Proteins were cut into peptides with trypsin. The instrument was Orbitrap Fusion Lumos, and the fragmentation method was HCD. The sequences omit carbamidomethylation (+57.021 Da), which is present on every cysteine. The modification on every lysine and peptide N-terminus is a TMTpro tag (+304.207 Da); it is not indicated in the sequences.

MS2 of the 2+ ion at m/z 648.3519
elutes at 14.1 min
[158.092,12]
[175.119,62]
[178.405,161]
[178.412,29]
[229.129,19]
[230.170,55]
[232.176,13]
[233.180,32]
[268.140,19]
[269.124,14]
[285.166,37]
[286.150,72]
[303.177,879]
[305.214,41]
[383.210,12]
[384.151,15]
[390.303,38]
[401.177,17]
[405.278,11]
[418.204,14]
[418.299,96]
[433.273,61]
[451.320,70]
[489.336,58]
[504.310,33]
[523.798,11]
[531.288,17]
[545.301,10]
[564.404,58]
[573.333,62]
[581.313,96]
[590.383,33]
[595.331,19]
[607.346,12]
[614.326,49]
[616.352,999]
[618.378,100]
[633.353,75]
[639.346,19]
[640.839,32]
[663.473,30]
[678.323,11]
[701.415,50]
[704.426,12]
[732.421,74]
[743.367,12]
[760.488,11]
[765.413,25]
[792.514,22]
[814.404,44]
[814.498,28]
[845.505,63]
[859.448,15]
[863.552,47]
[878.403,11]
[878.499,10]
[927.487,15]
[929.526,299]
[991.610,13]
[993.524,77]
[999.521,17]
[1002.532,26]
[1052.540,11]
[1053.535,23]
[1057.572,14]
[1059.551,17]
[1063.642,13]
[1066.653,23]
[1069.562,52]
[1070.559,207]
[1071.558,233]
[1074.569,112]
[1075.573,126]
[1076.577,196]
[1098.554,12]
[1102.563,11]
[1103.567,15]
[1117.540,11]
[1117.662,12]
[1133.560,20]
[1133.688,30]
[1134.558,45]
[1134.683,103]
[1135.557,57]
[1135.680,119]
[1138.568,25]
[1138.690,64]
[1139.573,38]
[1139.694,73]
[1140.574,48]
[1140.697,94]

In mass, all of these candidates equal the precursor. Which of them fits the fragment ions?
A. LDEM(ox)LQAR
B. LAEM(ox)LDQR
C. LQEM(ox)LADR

LAEM(ox)LDQR (B).

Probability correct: 99%
Marked peaks: 158.092 y1-NH3, 175.119 y1, 285.166 y2-H2O, 286.150 y2-NH3, 303.177 y2, 305.214 cleaved tag, 390.303 a1, 401.177 y3-NH3, 418.204 y3, 418.299 b1, 489.336 b2, 531.288 y4, 590.383 a3, 614.326 y5-CH4SO, 616.352 prec-CH4SO²⁺, 618.378 b3, 639.346 prec-H2O²⁺, 678.323 y5, 701.415 b4-CH4SO, 743.367 y6-CH4SO, 765.413 b4, 814.404 y7-CH4SO, 814.498 b5-CH4SO, 878.403 y7, 878.499 b5, 929.526 b6-CH4SO, 993.524 b6, 1103.567 b7-H2O